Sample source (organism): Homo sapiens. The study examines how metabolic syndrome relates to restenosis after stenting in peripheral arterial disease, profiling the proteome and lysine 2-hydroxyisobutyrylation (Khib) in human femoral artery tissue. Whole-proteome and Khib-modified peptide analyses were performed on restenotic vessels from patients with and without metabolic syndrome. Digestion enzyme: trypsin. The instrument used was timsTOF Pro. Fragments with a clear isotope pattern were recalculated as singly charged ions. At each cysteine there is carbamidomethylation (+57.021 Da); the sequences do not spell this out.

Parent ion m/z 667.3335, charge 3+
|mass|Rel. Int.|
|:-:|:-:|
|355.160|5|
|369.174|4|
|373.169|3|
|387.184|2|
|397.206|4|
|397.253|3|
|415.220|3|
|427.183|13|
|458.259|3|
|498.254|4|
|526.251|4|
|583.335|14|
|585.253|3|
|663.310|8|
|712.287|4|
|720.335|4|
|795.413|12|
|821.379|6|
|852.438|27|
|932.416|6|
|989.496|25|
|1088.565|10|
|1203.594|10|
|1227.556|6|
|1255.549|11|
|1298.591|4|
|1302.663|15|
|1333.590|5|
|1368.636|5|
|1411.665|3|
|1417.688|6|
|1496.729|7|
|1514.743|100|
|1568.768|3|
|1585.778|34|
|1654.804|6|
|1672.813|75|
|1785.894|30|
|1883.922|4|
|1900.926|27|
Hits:
#1 VDISAPDVDVHGPDWHLK (prob. 0.99)
Mods: none | Formula: C90H134N24O28 | Calculated mass: 1998.9799 Da | Error: -0.6 ppm | Bond coverage: 13 of 17 | Protein's organism: Homo sapiens | Neutral mass: 1998.979 Da
Explained peaks: 397.206: b4-18 | 397.253: y3 | 415.220: b4 | 427.183: internal-PDVD | 526.251: internal-PDVDV | 583.335: y4 | 663.310: internal-PDVDVH | 795.413: y6 | 852.438: y7 | 989.496: y8 | 1088.565: y9 | 1203.594: y10 | 1302.663: y11 | 1496.729: y13-18 | 1514.743: y13 | 1585.778: y14 | 1654.804: y15-18 | 1672.813: y15 | 1785.894: y16 | 1900.926: y17